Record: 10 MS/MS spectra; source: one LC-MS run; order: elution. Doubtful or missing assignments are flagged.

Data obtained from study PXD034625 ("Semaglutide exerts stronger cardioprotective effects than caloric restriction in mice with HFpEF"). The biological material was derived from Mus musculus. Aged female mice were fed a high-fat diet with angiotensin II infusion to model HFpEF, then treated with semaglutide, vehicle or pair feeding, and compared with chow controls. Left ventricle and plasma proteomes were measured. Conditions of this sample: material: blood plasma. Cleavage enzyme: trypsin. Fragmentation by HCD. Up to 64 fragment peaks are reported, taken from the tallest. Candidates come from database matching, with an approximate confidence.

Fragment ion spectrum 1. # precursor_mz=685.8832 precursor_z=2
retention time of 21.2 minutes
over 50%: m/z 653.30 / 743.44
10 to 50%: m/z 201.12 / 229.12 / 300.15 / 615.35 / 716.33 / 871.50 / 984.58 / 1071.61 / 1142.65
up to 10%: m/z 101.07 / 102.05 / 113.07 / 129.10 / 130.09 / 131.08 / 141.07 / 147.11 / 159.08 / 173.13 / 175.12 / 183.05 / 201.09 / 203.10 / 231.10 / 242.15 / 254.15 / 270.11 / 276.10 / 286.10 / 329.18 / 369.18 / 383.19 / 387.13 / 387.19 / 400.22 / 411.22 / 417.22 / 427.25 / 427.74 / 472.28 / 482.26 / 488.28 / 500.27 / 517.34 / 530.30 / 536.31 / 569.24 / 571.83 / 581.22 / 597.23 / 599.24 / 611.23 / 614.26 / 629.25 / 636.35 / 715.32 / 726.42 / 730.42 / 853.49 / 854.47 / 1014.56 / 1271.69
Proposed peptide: not identified

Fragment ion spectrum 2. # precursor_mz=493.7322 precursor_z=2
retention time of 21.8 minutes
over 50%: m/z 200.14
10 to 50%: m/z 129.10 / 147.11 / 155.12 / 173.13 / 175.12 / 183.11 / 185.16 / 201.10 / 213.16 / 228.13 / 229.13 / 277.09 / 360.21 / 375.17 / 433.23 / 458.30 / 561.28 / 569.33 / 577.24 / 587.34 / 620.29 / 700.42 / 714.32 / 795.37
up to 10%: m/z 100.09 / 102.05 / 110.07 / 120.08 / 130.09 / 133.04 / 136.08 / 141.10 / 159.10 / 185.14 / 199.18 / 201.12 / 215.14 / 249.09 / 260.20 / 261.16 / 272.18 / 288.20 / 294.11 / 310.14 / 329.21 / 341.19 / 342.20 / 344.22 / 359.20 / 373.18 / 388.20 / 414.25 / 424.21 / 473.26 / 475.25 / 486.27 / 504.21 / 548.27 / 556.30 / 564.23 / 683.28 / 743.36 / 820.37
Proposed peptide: not identified

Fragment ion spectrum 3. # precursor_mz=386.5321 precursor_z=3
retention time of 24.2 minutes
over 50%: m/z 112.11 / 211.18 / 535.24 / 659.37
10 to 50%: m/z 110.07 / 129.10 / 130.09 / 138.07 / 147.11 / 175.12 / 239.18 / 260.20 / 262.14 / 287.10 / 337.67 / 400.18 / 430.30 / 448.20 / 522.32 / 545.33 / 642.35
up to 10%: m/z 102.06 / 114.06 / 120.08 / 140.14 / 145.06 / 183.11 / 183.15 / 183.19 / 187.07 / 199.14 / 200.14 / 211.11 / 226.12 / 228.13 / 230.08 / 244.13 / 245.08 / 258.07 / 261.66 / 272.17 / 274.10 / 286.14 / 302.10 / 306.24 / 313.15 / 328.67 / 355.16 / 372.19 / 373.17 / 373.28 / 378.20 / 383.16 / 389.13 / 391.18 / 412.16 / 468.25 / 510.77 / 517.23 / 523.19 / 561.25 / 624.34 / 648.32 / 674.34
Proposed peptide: none found

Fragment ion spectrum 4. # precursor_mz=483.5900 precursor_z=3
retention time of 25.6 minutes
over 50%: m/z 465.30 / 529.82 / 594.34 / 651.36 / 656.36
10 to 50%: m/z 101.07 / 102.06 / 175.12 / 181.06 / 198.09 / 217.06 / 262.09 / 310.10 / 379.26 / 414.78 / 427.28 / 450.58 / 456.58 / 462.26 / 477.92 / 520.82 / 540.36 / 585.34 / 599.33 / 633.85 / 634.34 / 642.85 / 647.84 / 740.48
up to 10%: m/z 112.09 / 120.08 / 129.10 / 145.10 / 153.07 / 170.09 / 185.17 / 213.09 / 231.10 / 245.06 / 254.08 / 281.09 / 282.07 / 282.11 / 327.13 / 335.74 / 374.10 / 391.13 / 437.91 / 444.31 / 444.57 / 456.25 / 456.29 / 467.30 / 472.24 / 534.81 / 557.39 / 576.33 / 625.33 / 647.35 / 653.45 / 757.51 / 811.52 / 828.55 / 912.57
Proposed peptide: M(ox)NEETASLLLRR (99%)
PTMs: oxidation on M1
Stretches of unproven order: L10-R11
Interpreted peaks:
ion	m/z
Imm-E	102.06
Imm-R-NH3	112.09
y1	175.12
b2-CH4SO	198.09
internal ET-H2O	213.09
internal ET	231.10
b2-NH3	245.06
b2	262.09
b3-CH4SO	327.13
y5^2	335.74
b3-NH3	374.10
y6^2	379.26
b3	391.13
y7^2	414.78
y3-NH3	427.28
y3	444.31
y8-H2O^2	456.29
prec-CH4SO^3	462.26
y8^2	465.30
prec-NH3^3	477.92
y9-H2O^2	520.82
y9^2	529.82
y4-NH3	540.36
y4	557.39
y10-H2O^2	585.34
y10^2	594.34
y11-NH3^2	642.85
y11^2	651.36
y5-NH3	653.45
y6-NH3	740.48
y6	757.51
y7-NH3	811.52
y7	828.55
y8-NH3	912.57

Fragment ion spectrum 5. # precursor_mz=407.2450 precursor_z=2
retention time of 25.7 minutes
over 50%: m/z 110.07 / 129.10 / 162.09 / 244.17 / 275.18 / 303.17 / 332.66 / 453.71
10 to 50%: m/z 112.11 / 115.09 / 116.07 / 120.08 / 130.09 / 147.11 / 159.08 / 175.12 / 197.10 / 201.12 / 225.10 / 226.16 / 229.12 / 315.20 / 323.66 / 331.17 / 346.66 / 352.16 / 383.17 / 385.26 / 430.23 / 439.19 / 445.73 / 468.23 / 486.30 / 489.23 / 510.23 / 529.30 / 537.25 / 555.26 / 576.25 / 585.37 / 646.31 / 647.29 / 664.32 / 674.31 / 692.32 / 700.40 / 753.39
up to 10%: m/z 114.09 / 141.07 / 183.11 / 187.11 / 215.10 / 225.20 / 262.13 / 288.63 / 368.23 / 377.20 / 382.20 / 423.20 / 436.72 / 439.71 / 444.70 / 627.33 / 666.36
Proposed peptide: LDVTPIR (85%) or something else (15%)
PTMs: none
Stretches of unproven order: P5-I6
Interpreted peaks:
ion	m/z
y1	175.12
a2	201.12
b2	229.12
y3-NH3	368.23
y3	385.26
y4	486.30
y5	585.37
y6	700.40

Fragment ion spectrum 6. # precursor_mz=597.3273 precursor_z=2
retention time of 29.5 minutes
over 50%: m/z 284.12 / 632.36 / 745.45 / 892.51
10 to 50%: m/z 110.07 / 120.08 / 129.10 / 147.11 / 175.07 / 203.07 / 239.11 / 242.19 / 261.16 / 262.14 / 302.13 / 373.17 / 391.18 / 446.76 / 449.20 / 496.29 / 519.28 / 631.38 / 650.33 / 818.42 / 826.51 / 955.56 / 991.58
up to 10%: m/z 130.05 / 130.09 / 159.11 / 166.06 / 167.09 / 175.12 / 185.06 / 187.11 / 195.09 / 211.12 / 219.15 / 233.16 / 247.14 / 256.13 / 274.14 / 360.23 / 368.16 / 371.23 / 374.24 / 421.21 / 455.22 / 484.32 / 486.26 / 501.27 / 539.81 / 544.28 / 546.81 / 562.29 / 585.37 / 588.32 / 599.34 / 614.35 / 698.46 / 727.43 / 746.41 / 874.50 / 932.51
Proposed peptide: unidentified
Part of the spectrum fits: THEQLTPLVR/2 at m/z 597.34, with y1 175.12, b2 239.11, b3 368.16, y4 484.32, y5 585.37, y6 698.46, y7 826.51, y8 955.56

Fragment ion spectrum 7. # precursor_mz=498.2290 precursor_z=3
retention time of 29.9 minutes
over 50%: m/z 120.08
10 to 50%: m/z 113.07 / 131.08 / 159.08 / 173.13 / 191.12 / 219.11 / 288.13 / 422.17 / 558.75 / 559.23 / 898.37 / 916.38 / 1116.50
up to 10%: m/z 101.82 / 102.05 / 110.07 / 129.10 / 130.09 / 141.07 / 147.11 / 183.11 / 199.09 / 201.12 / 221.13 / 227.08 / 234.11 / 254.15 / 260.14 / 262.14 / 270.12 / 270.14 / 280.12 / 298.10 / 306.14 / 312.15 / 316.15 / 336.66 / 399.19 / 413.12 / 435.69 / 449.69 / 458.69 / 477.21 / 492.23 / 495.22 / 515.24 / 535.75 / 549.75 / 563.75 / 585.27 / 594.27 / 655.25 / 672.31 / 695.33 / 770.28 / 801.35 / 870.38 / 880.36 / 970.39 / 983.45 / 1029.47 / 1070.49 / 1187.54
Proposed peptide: GTFASLSELHC(cam)DR (40%) or something else (60%)
Interpreted peaks:
ion	m/z
Imm-E	102.05
Imm-H	110.07
Imm-F	120.08
a2	131.08
b2-H2O	141.07
b2	159.08
internal SL-CO	173.13
internal SL-H2O	183.11
internal FA-CO	191.12
internal SL	201.12
internal FA	219.11
b3-H2O	288.13
b3	306.14
y7-H2O^2	449.69
y7^2	458.69
y8^2	515.24
y9-H2O^2	549.75
y9^2	558.75
y10-H2O^2	585.27
y10^2	594.27
y7-H2O	898.37
y7	916.38
y8	1029.47
y9	1116.50
y10	1187.54

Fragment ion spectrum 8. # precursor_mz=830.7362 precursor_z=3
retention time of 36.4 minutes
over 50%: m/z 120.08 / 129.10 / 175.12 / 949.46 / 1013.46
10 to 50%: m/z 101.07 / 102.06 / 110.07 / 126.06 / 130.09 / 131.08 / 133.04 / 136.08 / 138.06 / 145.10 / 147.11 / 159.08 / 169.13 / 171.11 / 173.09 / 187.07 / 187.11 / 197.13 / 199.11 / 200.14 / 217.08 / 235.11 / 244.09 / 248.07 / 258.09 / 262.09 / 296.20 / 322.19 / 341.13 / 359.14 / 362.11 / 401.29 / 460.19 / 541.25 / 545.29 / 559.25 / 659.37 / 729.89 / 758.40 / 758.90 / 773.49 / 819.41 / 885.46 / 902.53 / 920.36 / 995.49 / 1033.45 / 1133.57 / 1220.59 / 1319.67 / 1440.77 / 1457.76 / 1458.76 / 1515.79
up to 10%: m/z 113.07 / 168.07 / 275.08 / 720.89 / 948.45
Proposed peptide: no confident match

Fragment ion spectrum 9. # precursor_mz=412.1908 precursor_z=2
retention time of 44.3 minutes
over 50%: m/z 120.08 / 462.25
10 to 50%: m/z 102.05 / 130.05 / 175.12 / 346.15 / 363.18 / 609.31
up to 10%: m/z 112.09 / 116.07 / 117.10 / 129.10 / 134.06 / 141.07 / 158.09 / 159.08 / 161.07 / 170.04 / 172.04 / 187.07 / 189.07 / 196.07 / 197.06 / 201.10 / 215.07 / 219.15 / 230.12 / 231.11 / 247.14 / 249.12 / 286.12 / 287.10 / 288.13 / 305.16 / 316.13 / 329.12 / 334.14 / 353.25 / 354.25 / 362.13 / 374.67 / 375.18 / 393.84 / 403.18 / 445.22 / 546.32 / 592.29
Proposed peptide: unassigned

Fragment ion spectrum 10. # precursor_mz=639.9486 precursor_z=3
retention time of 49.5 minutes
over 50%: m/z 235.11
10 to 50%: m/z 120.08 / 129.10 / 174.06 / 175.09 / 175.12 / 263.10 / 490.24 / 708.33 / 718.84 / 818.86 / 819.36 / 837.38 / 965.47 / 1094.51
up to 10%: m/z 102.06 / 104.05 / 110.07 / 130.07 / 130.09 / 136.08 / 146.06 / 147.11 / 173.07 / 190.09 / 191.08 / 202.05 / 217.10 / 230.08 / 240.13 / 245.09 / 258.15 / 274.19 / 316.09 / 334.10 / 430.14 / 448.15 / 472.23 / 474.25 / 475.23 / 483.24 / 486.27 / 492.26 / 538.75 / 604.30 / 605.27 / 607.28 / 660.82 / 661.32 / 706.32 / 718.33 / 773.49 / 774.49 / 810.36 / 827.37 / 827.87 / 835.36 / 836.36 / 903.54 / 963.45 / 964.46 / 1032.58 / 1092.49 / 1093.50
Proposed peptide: no peptide assigned